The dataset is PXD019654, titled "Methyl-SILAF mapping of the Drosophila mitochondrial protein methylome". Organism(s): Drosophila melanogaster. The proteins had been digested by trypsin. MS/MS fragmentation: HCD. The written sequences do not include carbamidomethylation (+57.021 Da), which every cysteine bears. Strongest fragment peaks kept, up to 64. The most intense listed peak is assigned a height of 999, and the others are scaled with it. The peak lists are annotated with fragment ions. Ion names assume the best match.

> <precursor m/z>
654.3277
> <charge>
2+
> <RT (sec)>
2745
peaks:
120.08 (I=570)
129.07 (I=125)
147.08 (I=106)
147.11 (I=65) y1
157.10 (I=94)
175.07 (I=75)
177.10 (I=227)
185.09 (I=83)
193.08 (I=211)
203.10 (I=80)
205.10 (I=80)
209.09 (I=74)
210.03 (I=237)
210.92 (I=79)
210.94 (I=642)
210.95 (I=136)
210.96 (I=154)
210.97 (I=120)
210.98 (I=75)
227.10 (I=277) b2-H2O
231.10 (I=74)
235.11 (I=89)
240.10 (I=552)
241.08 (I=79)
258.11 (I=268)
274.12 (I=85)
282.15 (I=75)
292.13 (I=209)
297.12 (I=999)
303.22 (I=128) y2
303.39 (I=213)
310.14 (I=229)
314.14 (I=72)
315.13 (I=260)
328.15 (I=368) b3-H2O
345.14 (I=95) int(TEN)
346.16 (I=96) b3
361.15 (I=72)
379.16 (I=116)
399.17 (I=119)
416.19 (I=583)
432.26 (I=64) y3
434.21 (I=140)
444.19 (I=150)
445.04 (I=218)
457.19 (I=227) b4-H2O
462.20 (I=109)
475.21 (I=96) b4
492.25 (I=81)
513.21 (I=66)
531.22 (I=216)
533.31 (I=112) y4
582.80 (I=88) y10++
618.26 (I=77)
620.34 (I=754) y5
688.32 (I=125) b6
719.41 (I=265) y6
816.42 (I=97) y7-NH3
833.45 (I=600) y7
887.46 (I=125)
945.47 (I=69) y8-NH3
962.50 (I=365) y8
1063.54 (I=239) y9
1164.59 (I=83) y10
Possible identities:
- (+42.01)-TTTENVSTERK [99%]
Chemical formula: C52H90N16O23; Theoretical neutral mass: 1306.6365 Da; Intensity explained: 33%; Protein: Congested-like trachea protein (colt, Q9VQG4); Protein positions: 2-12; Protein's organism: Drosophila melanogaster